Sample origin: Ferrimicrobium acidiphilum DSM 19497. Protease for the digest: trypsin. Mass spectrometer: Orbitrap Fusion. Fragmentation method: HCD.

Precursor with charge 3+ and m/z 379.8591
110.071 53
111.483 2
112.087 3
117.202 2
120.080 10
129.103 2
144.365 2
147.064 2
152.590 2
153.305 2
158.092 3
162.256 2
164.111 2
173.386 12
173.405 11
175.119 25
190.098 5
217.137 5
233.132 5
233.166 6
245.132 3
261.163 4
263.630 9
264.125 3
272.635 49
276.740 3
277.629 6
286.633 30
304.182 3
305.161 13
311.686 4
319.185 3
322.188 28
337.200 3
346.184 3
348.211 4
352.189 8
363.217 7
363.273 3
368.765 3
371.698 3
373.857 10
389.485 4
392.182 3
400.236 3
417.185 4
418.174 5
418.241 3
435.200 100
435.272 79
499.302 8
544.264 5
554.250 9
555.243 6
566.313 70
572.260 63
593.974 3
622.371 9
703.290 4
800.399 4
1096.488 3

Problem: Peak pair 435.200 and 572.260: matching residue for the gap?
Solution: Gap 137.060: histidine (H), residue mass 137.059.

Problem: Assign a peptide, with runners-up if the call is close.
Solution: {"RYDHMLFR": 0.99}

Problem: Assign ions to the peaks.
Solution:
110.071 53 Imm-H
111.483 2 unknown
112.087 3 Imm-R-NH3
117.202 2 unknown
120.080 10 Imm-F
129.103 2 unknown
144.365 2 unknown
147.064 2 unknown
152.590 2 unknown
153.305 2 unknown
158.092 3 y1-NH3
162.256 2 unknown
164.111 2 unknown
173.386 12 unknown
173.405 11 unknown
175.119 25 y1
190.098 5 unknown
217.137 5 int ML-CO
233.132 5 unknown
233.166 6 int LF-CO
245.132 3 int ML
261.163 4 int LF
263.630 9 unknown
264.125 3 unknown
272.635 49 unknown
276.740 3 unknown
277.629 6 b4-H2O++
286.633 30 b4++
304.182 3 unknown
305.161 13 y2-NH3
311.686 4 unknown
319.185 3 unknown
322.188 28 y2
337.200 3 unknown
346.184 3 unknown
348.211 4 unknown
352.189 8 y5++
363.217 7 unknown
363.273 3 unknown
368.765 3 unknown
371.698 3 unknown
373.857 10 precursor-H2O+++
389.485 4 unknown
392.182 3 unknown
400.236 3 unknown
417.185 4 b3-H2O
418.174 5 b3-NH3
418.241 3 unknown
435.200 100 b3
435.272 79 y3
499.302 8 unknown
544.264 5 a4
554.250 9 b4-H2O
555.243 6 unknown
566.313 70 y4
572.260 63 b4
593.974 3 unknown
622.371 9 unknown
703.290 4 unknown
800.399 4 unknown
1096.488 3 unknown